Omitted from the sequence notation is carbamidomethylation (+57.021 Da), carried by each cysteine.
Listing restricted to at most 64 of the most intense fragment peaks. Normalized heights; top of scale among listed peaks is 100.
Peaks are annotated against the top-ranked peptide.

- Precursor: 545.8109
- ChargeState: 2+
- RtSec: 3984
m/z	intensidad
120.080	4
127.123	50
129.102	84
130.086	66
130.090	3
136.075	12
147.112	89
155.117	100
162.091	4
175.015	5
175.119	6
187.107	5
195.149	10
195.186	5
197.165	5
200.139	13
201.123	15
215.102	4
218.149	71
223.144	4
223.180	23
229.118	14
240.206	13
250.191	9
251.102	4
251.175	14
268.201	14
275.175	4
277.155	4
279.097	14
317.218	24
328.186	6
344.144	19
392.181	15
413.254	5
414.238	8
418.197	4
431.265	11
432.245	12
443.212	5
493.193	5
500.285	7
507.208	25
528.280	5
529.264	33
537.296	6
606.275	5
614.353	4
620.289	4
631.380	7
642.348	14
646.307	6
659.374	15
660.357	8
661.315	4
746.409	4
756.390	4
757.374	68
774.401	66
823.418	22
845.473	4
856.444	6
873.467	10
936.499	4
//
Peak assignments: 147.112 is y1 +K; 218.149 is y2 +A; 317.218 is y3 +V; 432.245 is y4 +D; 660.357 is y6 +DI; 823.418 is y7 +Y; 936.499 is y8 +L; 155.117 is b1 +[Delta:H(2)C(2)]-K; 268.201 is b2 +L; 431.265 is b3 +Y; 659.374 is b5 +DI; 774.401 is b6 +D; 873.467 is b7 +V; 129.102 is y1-H2O; 130.086 is y1-NH3; 200.139 is y2-H2O; 201.123 is y2-NH3; 250.191 is b2-H2O; 251.175 is b2-NH3; 413.254 is b3-H2O; 414.238 is b3-NH3; 528.280 is b4-H2O; 529.264 is b4-NH3; 642.348 is b5-NH3; 756.390 is b6-H2O; 757.374 is b6-NH3; 856.444 is b7-NH3; 127.123 is a1; 240.206 is a2; 631.380 is a5; 746.409 is a6; 845.473 is a7; 537.296 is prec-NH3++; 187.107 is int DV-CO; 215.102 is int DV; 229.118 is int DI; 251.102 is int YD-CO; 277.155 is int LY; 279.097 is int YD; 328.186 is int IDV; 344.144 is int DID; 392.181 is int LYD; 443.212 is int DIDV; 507.208 is int YDID; 136.075 is Imm-Y
Candidate: [Delta:H(2)C(2)]-KLYDIDVAK
Confidence: high, 90%
Modifications: an acetaldehyde adduct on the N-terminus
Monoisotopic mass: 1089.6070 Da
Precursor error: +0.2 ppm
Matched intensity: 90%
Source protein: Large ribosomal subunit protein uL23 (RPL23A, P62750)
Location: 115-123
Observed mass: 1089.607 Da
Order not fixed by the main ion series: D4-I5

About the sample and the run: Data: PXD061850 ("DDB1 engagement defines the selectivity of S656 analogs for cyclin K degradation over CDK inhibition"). The sample derives from Homo sapiens. Recorded for this sample: strain: OCI-AML5; material: cells. Digestion protease: trypsin. Setup: Q Exactive HF, HCD.